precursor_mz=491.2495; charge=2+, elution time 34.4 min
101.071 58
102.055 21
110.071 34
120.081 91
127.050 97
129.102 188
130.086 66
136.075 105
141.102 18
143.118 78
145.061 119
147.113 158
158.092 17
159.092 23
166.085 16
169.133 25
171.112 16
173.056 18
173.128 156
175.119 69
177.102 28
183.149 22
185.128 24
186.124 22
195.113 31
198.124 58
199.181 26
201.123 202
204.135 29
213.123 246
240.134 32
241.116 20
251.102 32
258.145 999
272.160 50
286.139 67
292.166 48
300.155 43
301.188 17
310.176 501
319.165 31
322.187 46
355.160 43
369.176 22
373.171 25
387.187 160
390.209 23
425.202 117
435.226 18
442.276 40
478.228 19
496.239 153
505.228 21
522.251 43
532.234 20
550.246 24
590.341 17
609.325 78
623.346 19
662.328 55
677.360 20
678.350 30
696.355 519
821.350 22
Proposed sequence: (cam)-DISLADYK, probability 0.65 or D(cam)ISLADYK, probability 0.20
Positional isomers that this scan does not fully resolve.
From protein: Peroxiredoxin-1 (PRDX1, F6S6J4)
Location: 28-35
Species: Equus caballus
Precursor neutral mass: 980.484 Da
Labelled peaks, taking the likeliest candidate:
y1-H2O: 129.102
y1-NH3: 130.086
imm Y: 136.075
a1: 145.061
y1: 147.113
b1: 173.056
int IS-CO: 173.128
int LA: 185.128
int IS: 201.123
a2: 258.145
int SLA: 272.160
b2: 286.139
y2-H2O: 292.166
int LAD: 300.155
y2: 310.176
b3-H2O: 355.160
b3: 373.171
int SLAD: 387.187
y3: 425.202
y4-H2O: 478.228
y4: 496.239
y5: 609.325
y6-H2O: 678.350
y6: 696.355

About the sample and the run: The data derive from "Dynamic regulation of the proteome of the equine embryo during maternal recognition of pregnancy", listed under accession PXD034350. The sample was obtained from Equus caballus. Embryo samples concentrated on 10K Amicon filters, short SDS-PAGE, in-gel reduction, alkylation, LysC and trypsin digestion; nano-LC on a 50 cm C18 EasySpray column coupled to a Q Exactive HF-X, data-dependent acquisition, MaxQuant analysis. The sample: material: embryo (conceptus). The proteins had been digested by trypsin. The peptide ions were fragmented by HCD.